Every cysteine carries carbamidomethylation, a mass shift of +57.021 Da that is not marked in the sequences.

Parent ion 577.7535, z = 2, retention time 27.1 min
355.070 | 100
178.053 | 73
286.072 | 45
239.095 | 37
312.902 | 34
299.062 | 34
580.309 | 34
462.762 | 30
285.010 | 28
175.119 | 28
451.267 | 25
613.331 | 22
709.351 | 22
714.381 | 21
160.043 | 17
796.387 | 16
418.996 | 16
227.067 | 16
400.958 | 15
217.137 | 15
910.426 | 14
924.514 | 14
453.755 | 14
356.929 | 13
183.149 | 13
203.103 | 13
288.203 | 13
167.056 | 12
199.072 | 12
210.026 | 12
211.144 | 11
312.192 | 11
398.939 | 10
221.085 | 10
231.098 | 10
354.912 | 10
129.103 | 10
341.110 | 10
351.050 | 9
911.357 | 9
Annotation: y1 175.119; y2 288.203; y3 451.267; y4 580.309; y5 709.351; y6 796.387; y7 910.426; b2-H2O 227.067; b3-H2O 341.110
Call: EDNSEEYIR (99%)
Formula: C47H71N13O21 | Monoisotopic mass: 1153.4887 Da | Cleavages seen: 7 of 8 | Observed mass: 1153.492 Da | Specificity: one end was not made by the enzyme | Stretches of unproven order: E1-D2

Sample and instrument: Organism: Homo sapiens. Enzyme: trypsin. Frag. method: HCD.